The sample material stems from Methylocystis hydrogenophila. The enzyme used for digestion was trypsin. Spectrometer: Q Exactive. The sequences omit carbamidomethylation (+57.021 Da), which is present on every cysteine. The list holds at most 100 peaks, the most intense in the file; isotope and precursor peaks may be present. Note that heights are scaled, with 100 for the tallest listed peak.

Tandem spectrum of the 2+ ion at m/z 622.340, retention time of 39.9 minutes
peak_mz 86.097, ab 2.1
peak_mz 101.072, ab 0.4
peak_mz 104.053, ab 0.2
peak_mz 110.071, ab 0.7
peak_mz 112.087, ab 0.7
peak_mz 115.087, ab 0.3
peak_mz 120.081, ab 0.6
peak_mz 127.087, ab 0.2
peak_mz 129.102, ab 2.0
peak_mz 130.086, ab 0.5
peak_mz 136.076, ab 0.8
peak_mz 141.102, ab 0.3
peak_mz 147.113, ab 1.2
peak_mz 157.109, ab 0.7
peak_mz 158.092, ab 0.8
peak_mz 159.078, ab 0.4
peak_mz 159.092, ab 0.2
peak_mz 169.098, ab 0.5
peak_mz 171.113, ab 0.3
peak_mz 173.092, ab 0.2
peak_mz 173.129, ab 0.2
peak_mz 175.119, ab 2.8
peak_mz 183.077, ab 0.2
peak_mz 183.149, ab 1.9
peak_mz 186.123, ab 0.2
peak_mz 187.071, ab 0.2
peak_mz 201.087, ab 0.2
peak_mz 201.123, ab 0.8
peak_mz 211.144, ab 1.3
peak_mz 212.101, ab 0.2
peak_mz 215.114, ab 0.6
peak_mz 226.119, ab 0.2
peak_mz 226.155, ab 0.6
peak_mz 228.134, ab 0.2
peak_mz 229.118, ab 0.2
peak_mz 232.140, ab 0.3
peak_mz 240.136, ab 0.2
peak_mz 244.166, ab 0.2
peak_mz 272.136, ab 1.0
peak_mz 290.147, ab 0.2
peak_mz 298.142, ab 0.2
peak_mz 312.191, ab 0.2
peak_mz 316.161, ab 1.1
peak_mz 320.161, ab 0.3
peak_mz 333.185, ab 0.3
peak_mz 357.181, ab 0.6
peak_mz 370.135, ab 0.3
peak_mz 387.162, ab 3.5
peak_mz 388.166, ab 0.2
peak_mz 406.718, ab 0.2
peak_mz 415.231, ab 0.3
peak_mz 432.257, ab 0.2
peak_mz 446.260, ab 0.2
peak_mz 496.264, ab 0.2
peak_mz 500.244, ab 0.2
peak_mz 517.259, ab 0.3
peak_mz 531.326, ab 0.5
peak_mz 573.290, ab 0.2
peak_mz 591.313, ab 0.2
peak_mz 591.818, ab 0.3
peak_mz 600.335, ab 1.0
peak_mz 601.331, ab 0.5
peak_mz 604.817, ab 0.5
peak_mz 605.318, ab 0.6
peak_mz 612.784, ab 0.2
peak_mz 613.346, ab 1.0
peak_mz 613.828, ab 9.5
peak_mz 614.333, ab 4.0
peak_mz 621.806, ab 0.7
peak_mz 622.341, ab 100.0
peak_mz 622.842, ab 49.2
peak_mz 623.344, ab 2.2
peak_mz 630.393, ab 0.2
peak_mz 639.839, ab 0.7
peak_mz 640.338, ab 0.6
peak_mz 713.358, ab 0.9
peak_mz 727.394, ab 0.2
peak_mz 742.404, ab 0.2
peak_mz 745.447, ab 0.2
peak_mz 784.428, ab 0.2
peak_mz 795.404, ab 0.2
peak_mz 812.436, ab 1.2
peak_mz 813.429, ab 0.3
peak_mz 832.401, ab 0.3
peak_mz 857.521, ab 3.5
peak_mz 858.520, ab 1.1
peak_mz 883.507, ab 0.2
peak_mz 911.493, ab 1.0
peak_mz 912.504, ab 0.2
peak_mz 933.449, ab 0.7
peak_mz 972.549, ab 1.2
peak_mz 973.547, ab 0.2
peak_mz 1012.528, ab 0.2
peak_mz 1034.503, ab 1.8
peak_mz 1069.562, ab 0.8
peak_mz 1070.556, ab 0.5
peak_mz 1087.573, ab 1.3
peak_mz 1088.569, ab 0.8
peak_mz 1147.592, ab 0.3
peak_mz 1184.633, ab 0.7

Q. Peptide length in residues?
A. A total of 11 residues.

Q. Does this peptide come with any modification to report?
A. No, none.

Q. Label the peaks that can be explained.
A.
ion	m/z
y1 +R	175.119
y2 +G	232.140
y3 +T	333.185
y4 +V	432.257
y5 +V	531.326
y6 +V	630.393
y8 +LN	857.521
y9 +D	972.549
y10 +D	1087.573
b2 +RD	272.136
b3 +D	387.162
b4 +L	500.244
b6 +NV	713.358
b6²⁺	357.181
b7²⁺ +V	406.718
b8 +V	911.493
b10 +TG	1069.562
y1-H2O	157.109
y1-NH3	158.092
y2-NH3	215.114
y3-NH3	316.161
y4-NH3	415.231
b3-NH3	370.135
b7-NH3	795.404
parent-NH3²⁺	613.828
parent²⁺	622.341
internal-TG	159.078
internal-VT-CO	173.129
internal-VT	201.123
internal-LN	228.134
internal-DL	229.118
imm L/I	86.097
imm R-NH3	112.087
b3 13C	388.166
parent-NH3²⁺ 13C	614.333
parent²⁺ 13C	622.842
parent²⁺ 13C2	623.344
y8 13C	858.520
b8 13C	912.504
y9 13C	973.547
y10 13C	1088.569

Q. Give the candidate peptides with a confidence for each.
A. RDDLNVVVTGR
Chance of being right: 99%

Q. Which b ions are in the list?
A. b2, b3, b4, b6, b7, b8 and b10.

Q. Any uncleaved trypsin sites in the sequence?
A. Count: 1. Location: after R1.

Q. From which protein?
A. Corrinoid adenosyltransferase (cobO, A0A3G8M976, Methylocystis rosea), residues 165 to 175.